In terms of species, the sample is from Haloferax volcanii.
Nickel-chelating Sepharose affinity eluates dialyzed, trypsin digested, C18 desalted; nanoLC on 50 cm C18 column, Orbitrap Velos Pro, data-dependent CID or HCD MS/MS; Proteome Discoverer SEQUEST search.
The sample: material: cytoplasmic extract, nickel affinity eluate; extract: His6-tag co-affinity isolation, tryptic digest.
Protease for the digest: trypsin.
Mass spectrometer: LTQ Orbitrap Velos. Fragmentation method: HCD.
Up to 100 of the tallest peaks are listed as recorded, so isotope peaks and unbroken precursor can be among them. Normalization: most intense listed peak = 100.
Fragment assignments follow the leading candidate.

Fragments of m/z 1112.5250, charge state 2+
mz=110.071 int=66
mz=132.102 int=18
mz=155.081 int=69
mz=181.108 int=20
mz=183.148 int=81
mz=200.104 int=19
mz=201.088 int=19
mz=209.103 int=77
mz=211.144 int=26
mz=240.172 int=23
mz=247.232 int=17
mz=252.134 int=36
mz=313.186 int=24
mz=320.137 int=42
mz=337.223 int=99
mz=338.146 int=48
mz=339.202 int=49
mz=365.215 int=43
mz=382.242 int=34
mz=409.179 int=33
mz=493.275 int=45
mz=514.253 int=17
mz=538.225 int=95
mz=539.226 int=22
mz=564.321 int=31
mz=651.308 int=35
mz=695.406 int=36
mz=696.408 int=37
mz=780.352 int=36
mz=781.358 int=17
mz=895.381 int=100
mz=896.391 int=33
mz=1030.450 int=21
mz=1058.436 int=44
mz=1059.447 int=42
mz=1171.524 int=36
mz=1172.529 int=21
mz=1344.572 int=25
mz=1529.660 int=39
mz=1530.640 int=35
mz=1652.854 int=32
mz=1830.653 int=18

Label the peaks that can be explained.
| m/z | ion |
|---|---|
| 110.071 | imm(H) |
| 132.102 | y1 |
| 155.081 | internal PG |
| 181.108 | a2 |
| 183.148 | internal PI-CO |
| 200.104 | internal QA |
| 201.088 | internal AE |
| 209.103 | b2 |
| 211.144 | internal PI |
| 252.134 | internal PGP |
| 313.186 | y3-H2O |
| 320.137 | b3-H2O |
| 338.146 | b3 |
| 339.202 | internal PIQ |
| 365.215 | internal PGPI |
| 409.179 | b4 |
| 493.275 | internal PGPIQ |
| 538.225 | b5 |
| 539.226 | b5 iso1 |
| 651.308 | b6 |
| 695.406 | y7 |
| 780.352 | b7 |
| 781.358 | b7 iso1 |
| 895.381 | b8 |
| 896.391 | b8 iso1 |
| 1030.450 | a9 |
| 1058.436 | b9 |
| 1059.447 | b9 iso1 |
| 1171.524 | b10 |
| 1172.529 | b10 iso1 |

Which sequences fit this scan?
HAEAELEDYLGDADPGPIQAL
Certainty: 0.99

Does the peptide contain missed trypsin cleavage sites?
Count: 0.

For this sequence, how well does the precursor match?
The theoretical m/z is 1112.5239, which gives an error of +1.0 ppm.

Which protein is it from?
DUF3209 family protein (FQA18_08820, A0A558GB54), residues 27 to 47; it is shared, with other genes numbering 1.